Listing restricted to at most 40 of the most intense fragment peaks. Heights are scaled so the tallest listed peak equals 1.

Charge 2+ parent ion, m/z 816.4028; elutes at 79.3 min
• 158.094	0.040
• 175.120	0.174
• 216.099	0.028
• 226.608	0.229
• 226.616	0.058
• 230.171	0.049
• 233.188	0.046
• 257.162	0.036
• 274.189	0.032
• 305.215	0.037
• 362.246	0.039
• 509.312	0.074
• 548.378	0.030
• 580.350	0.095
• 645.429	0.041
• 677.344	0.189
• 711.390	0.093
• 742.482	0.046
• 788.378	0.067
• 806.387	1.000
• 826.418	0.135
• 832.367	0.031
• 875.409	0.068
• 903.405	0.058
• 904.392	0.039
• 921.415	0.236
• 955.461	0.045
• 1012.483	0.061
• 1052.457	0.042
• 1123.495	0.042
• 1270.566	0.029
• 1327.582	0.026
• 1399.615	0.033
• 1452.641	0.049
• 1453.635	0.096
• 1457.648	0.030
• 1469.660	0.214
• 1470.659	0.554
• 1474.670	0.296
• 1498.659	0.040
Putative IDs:
1. [TMTpro]-GFAMDEGMSQVR | 99%
Modifications: a TMTpro tag on the N-terminus
Formula: C62[13C]7H111N17[15N]2O22S2
Calculated mass: 1630.7768 Da
Mass error: +8.7 ppm
Backbone bonds with an ion: 9 of 11
Order taken from the database: M8-Q10
Ions assigned: [(158.094, "y1-17"), (175.120, "y1"), (216.099, "int(SQ)"), (257.162, "y2-17"), (274.189, "y2"), (305.215, "cleaved tag"), (509.312, "b2"), (580.350, "b3"), (677.344, "y6"), (711.390, "b4"), (788.378, "y7-18"), (806.387, "y7"), (826.418, "b5"), (903.405, "y8-18"), (904.392, "y8-17"), (921.415, "y8"), (955.461, "b6"), (1012.483, "b7"), (1052.457, "y9"), (1123.495, "y10"), (1270.566, "y11")]

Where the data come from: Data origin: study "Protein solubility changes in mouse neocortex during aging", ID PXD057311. Taxon: Mus musculus. The sample: run type: fraction series; material: neocortex; fraction: basic pH fraction 64. The protein sample was treated with trypsin for digestion. Setup: Orbitrap Exploris 480, HCD.